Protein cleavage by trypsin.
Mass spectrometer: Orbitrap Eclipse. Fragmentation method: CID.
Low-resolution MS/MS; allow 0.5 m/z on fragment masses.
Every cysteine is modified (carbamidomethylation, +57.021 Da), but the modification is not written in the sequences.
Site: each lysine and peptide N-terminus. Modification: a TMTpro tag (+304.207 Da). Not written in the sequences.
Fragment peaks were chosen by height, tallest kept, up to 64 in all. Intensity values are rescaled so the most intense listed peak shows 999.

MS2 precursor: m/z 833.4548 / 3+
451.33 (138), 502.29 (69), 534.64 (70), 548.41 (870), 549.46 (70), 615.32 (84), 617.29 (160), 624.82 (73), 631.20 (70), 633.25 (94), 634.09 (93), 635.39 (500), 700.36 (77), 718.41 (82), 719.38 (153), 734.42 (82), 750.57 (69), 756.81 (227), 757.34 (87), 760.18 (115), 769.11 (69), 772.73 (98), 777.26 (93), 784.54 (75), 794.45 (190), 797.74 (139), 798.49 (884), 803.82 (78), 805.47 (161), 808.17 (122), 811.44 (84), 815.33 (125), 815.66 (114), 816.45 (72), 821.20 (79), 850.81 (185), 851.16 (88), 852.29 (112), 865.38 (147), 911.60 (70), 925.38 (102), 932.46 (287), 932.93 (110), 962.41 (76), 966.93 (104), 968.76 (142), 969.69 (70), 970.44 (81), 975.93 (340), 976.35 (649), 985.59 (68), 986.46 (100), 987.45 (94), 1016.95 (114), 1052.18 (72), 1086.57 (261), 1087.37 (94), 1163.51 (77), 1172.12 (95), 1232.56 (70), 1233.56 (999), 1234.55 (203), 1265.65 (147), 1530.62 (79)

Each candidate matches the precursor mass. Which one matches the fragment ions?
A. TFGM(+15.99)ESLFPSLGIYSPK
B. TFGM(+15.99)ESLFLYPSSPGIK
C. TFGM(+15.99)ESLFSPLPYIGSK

Best fit: A
Per candidate, the matched b and y ions number 12 for A, 8 for B and 8 for C.

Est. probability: 0.99
Marked peaks: 1233.56 -> b8 | 798.49 -> y4 | 548.41 -> y2 | 976.35 -> b15++ | 635.39 -> y3 | 932.46 -> b14++ | 1086.57 -> b7 | 1234.55 -> b8 13C | 794.45 -> b12++ | 617.29 -> b8++ | 1265.65 -> y9 | 451.33 -> y1 | 1087.37 -> b7 13C | 633.25 -> y9++ | 851.16 -> b13++ | 757.34 -> b4 | 700.36 -> b10-H2O++ | 911.60 -> y5 | 549.46 -> y2 13C